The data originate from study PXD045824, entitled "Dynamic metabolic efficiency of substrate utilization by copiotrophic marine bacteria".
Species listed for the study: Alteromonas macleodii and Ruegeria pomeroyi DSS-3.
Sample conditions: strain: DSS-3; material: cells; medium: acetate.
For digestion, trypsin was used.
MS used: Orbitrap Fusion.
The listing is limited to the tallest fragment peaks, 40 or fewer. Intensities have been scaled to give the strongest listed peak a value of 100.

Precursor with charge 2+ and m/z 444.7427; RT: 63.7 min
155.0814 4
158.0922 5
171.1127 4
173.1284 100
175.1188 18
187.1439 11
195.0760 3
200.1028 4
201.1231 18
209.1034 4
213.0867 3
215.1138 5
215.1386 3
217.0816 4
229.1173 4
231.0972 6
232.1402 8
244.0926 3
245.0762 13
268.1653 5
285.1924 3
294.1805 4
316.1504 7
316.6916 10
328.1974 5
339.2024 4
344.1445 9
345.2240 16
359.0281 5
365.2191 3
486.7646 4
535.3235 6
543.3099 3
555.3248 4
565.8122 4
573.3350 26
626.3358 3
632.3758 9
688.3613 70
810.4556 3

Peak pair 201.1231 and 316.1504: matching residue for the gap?
The step is 115.0273; aspartate (D) has residue mass 115.0269 and matches it.

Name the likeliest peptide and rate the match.
- SLDEVIGR (very high)

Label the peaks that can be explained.
y1 at 175.12, y2 at 232.14, y3 at 345.22, y5 at 573.34, y6 at 688.36, b2 at 201.12, b3 at 316.15, y1-NH3 at 158.09, y2-NH3 at 215.11, y3-NH3 at 328.20, y5-H2O at 555.32, a2 at 173.13, int IG at 171.11, int DE-CO at 217.08, int LD at 229.12, int DE at 245.08, int DEV at 344.14

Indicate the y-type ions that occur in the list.
y1, y2, y3, y5 and y6.